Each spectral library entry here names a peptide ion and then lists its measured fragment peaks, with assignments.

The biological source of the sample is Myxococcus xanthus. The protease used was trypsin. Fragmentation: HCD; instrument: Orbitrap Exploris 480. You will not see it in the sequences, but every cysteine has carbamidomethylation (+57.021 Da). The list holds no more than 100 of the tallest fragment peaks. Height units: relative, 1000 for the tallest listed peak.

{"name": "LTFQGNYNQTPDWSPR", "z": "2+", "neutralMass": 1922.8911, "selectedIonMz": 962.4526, "peaks": {"251.150": 18, "255.146": [29, "y2-NH3"], "272.171": [318, "y2"], "272.207": 23, "276.134": [201, "internal-FQ"], "283.106": 23, "299.173": 20, "300.131": [31, "internal-QGN"], "333.154": [40, "internal-FQG"], "335.136": [18, "internal-GNY"], "344.197": [163, "b3-H2O"], "359.204": [401, "y3"], "361.150": 20, "362.209": [20, "b3"], "377.179": [52, "internal-TFQ"], "379.233": 72, "418.170": 30, "430.170": 21, "446.171": 20, "447.203": 18, "490.267": [67, "b4"], "531.214": 21, "545.283": [358, "y4"], "610.271": 22, "616.312": 36, "643.305": 22, "644.303": [49, "b6-NH3"], "660.311": [48, "y5"], "661.334": [41, "b6"], "662.316": 18, "678.275": 18, "693.305": 24, "694.286": 19, "712.298": 21, "724.825": 40, "740.348": 30, "757.361": [1000, "y6"], "772.304": 36, "772.849": [39, "y13-H2O^2"], "773.348": [94, "y13-NH3^2"], "779.372": 25, "782.356": 46, "789.342": 46, "790.335": 30, "806.378": [26, "b7-H2O"], "807.372": [72, "b7-NH3"], "808.355": 25, "814.393": 23, "824.390": [60, "b7"], "830.366": 28, "837.868": 30, "838.366": 37, "840.402": [22, "y7-H2O"], "846.868": [21, "y14-NH3^2"], "847.381": 59, "854.883": 33, "855.376": [102, "y14^2"], "858.412": [431, "y7"], "892.383": 21, "904.404": 24, "919.365": 37, "921.423": [29, "b8-NH3"], "931.433": 24, "936.398": 55, "938.436": [30, "b8"], "939.422": 23, "944.950": 38, "945.941": 39, "953.441": [87, "parent-H2O^2"], "953.957": 91, "968.454": [24, "y8-H2O"], "969.440": [42, "y8-NH3"], "983.387": 29, "986.467": [221, "y8"], "1032.449": 25, "1049.478": [47, "b9-NH3"], "1066.481": [60, "b9"], "1083.488": [68, "y9-NH3"], "1100.513": [422, "y9"], "1132.492": 25, "1133.506": 35, "1149.537": [41, "b10-H2O"], "1150.526": [63, "b10-NH3"], "1167.545": [63, "b10"], "1220.601": 28, "1225.613": 40, "1246.560": [44, "y10-NH3"], "1263.572": [258, "y10"], "1377.618": [165, "y11"], "1399.630": 24, "1417.620": [75, "y12-NH3"], "1434.639": [558, "y12"], "1448.632": 26, "1545.669": [54, "y13-NH3"], "1546.688": 57, "1562.709": [99, "y13"], "1564.691": 27, "1708.737": 38, "1709.782": [67, "y14"], "1711.760": 29}}
ID confidence: confident

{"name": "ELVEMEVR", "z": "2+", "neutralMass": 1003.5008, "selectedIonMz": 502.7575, "peaks": {"257.161": [28, "y2-NH3"], "261.091": [19, "internal-EM"], "269.163": 12, "274.187": [273, "y2"], "281.050": 30, "296.196": 80, "298.214": 16, "299.060": 28, "301.151": 19, "324.192": [108, "b3-H2O"], "342.203": [27, "b3"], "356.146": 16, "360.160": [16, "internal-VEM"], "368.192": 12, "372.123": [19, "internal-EME-H2O"], "372.691": [20, "y6-H2O^2"], "381.211": 29, "381.695": [28, "y6^2"], "382.201": 14, "385.219": [27, "y3-H2O"], "390.132": [12, "internal-EME"], "403.162": 13, "403.229": [182, "y3"], "415.039": 25, "453.236": [46, "b4-H2O"], "462.266": 11, "469.235": 13, "489.198": [14, "internal-VEME"], "494.294": 10, "517.247": [15, "y4-NH3"], "534.270": [600, "y4"], "563.313": 11, "568.304": 29, "603.818": 29, "604.324": 40, "630.834": 12, "639.340": 88, "639.841": 150, "645.302": [178, "y5-H2O"], "663.312": [1000, "y5"], "665.307": 12, "695.877": 18, "696.386": 29, "726.362": 20, "762.380": [727, "y6"], "784.388": 12, "849.434": 97, "875.459": [23, "y7"], "897.460": 26, "977.527": 17}}
ID confidence: confident

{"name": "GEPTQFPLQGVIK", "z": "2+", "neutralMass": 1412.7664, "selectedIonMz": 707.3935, "peaks": {"260.197": [90, "y2"], "276.135": [33, "internal-QF"], "278.167": 30, "281.108": 21, "282.145": 51, "284.159": 27, "284.196": 37, "309.156": [210, "internal-PTQ-H2O"], "327.166": [304, "internal-PTQ"], "328.186": 37, "339.204": [62, "internal-PLQ"], "342.203": 46, "353.182": 83, "367.199": 46, "377.183": [32, "internal-TQF"], "377.748": [47, "y7^2"], "409.207": 29, "416.286": [97, "y4"], "430.229": 39, "446.241": 50, "467.297": 27, "474.235": [138, "internal-PTQF"], "481.186": 24, "486.772": 23, "495.293": [81, "internal-PLQGV"], "506.299": 49, "513.235": [57, "b5"], "544.348": [43, "y5"], "545.237": 29, "565.834": [35, "y10^2"], "596.268": 28, "605.352": [93, "y11-H2O^2"], "608.378": [38, "internal-PLQGVI"], "614.357": [838, "y11^2"], "636.817": 44, "654.356": 65, "660.302": [69, "b6"], "687.388": 30, "698.380": [41, "parent-H2O^2"], "709.352": 30, "744.890": 36, "745.390": 115, "745.878": 33, "754.482": [1000, "y7"], "759.456": 45, "772.396": 73, "773.408": 43, "782.392": 34, "818.419": 43, "837.921": 29, "838.434": 140, "839.424": 56, "853.931": 88, "854.438": 110, "857.452": 68, "858.451": 219, "869.445": 43, "888.961": 151, "889.452": 115, "901.552": [613, "y8"], "909.448": 45, "909.943": 57, "918.454": 74, "918.958": 97, "919.435": 44, "929.470": 37, "930.472": 39, "945.483": 113, "945.999": 51, "947.491": 69, "967.984": 52, "974.528": 61, "975.532": 71, "1003.015": 54, "1012.591": [149, "y9-NH3"], "1013.570": 41, "1022.497": 69, "1029.617": [238, "y9"], "1102.605": 57, "1103.635": 50, "1130.647": [193, "y10"], "1135.582": 44, "1140.641": 67, "1200.640": 39, "1227.722": [124, "y11"], "1228.708": 64, "1272.630": 40}}
ID confidence: confident

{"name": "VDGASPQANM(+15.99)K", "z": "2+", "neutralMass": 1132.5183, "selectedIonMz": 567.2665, "peaks": {"272.088": 22, "272.125": [414, "b3"], "285.121": 26, "294.150": [47, "y2"], "295.144": 24, "297.157": [212, "internal-PQA"], "302.136": 25, "313.115": 179, "315.167": [108, "a4"], "320.674": [25, "y6-CH4SO^2"], "325.150": [33, "b4-H2O"], "329.669": 33, "331.127": [99, "internal-DGAS"], "341.147": 33, "343.164": [77, "b4"], "344.197": [29, "y3-CH4SO"], "352.675": [259, "y6^2"], "366.175": 25, "367.160": 22, "373.182": 36, "384.189": [65, "internal-ASPQ"], "385.177": 64, "387.184": [71, "y7-H2O^2"], "387.680": [23, "y7-NH3^2"], "391.164": [24, "y3-NH3"], "393.698": 61, "394.181": 31, "396.190": [152, "y7^2"], "402.198": [29, "a5"], "408.193": [101, "y3"], "411.198": [23, "internal-PQAN"], "412.182": [92, "b5-H2O"], "415.230": [48, "y4-CH4SO"], "421.185": 24, "430.195": [44, "b5"], "436.241": 48, "439.196": 32, "450.239": 55, "451.218": [28, "y9-H2O^2"], "451.717": [28, "y9-H2O^2 M+1"], "479.228": [130, "y4"], "497.268": 22, "504.243": 26, "508.728": [63, "y10-H2O^2"], "512.248": 25, "514.188": 28, "514.288": 905, "523.293": 114, "526.265": 27, "529.286": 29, "535.804": 50, "536.800": 26, "540.276": 21, "545.801": 22, "549.287": 94, "549.781": 42, "551.805": 37, "557.806": 206, "558.301": 428, "576.248": 24, "581.272": 21, "589.273": 23, "590.263": [32, "y5-NH3"], "607.289": [54, "y5"], "640.343": [276, "y6-CH4SO"], "669.301": 35, "686.340": 31, "687.316": [42, "y6-NH3"], "701.344": 22, "704.341": [1000, "y6"], "704.502": 21, "710.350": 26, "727.378": [219, "y7-CH4SO"], "731.335": 26, "744.367": 29, "749.349": 52, "760.444": 31, "769.366": 78, "773.352": 34, "774.359": 44, "791.373": [561, "y7"], "798.414": [28, "y8-CH4SO"], "854.451": 66, "855.436": [175, "y9-CH4SO"], "857.428": 23, "862.416": [55, "y8"], "882.444": 129, "889.483": 26, "901.432": 28, "904.413": 40, "919.433": [409, "y9"], "970.453": 107, "971.469": 49, "974.503": 28, "1002.508": 51, "1003.499": 45, "1016.458": [38, "y10-H2O"], "1017.447": 26, "1019.534": 23, "1034.459": [298, "y10"]}}
ID confidence: confident